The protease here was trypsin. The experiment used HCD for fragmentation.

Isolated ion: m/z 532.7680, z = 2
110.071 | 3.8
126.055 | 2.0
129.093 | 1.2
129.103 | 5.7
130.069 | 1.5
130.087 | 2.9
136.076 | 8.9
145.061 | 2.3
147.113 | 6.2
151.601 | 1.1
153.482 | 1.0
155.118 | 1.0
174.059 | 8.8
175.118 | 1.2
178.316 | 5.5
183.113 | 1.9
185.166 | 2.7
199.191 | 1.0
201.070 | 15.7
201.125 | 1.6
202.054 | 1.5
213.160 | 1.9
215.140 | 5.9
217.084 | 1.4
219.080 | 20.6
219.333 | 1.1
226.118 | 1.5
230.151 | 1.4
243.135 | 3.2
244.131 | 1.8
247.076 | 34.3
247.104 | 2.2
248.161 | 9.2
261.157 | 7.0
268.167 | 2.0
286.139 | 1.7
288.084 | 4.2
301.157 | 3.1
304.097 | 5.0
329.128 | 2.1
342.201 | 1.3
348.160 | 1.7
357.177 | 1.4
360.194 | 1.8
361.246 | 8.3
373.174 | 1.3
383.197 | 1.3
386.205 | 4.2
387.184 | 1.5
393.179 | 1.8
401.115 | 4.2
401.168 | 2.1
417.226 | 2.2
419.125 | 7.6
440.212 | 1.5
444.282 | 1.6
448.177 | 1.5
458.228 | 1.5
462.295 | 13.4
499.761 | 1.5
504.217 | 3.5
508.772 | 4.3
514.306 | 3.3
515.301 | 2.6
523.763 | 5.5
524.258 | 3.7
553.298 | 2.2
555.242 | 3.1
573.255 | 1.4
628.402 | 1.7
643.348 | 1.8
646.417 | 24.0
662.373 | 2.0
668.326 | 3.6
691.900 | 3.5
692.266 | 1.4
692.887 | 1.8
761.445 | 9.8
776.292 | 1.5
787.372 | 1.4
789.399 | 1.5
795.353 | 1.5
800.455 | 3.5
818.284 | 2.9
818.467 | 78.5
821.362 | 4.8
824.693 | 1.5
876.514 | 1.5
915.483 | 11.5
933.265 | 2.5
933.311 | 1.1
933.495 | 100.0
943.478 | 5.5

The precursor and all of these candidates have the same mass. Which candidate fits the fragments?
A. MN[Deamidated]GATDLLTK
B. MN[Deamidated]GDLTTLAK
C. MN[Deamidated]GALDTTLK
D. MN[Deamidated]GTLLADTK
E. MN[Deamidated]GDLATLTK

E (MN[Deamidated]GDLATLTK). Match counts for b and y ions: 8 for A, 8 for B, 8 for C, 7 for D and 11 for E.

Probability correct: 99%
What each peak is: 129.10 [y1-H2O], 130.09 [y1-NH3], 147.11 [y1], 215.14 [internal TL], 219.08 [a2], 230.15 [y2-H2O], 247.08 [b2], 248.16 [y2], 286.14 [internal GDL], 288.08 [internal N[Deamidated]GD], 304.10 [b3], 357.18 [internal GDLA], 361.25 [y3], 401.12 [b4-H2O], 401.17 [internal N[Deamidated]GDL], 419.13 [b4], 444.28 [y4-H2O], 462.30 [y4], 523.76 [precursor-H2O++], 524.26 [precursor-NH3++], 628.40 [y6-H2O], 646.42 [y6], 761.45 [y7], 800.46 [y8-H2O], 818.47 [y8], 915.48 [y9-H2O], 933.50 [y9]